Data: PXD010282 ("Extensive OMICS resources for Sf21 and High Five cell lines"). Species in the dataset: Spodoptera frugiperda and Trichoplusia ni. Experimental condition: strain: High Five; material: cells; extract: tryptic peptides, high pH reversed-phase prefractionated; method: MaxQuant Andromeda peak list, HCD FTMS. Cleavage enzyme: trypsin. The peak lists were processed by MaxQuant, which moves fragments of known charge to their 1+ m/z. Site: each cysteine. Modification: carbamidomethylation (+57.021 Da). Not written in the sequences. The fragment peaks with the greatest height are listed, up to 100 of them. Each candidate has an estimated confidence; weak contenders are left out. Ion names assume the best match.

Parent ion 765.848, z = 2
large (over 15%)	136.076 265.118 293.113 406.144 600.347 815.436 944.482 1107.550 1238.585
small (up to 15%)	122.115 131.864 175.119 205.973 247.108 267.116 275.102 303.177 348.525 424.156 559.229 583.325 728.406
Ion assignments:
  175.119 y(1)+ +R
  303.177 y(2)+ +Q
  600.347 y(5)+ +PTV
  728.406 y(6)+ +Q
  815.436 y(7)+ +S
  944.482 y(8)+ +E
  1107.550 y(9)+ +Y
  1238.585 y(10)+ +M
  293.113 b(2)+ +EY
  424.156 b(3)+ +M
  583.325 y(5)-NH3+
  275.102 b(2)-H2O+
  406.144 b(3)-H2O+
  265.118 a(2)+
  136.076 Imm-Y
Proposed sequence: EYMYESQPTVQR
Assignment confidence: 99%
Lower-ranked matches: -
Chemical formula: C66H99N17O23S | Intensity explained: 95% | Protein: V-type proton ATPase subunit a (LOC113500605, A0A7E5W9D6) | Position in protein: 629-640 | Species: Trichoplusia ni | Measured neutral mass: 1529.681 Da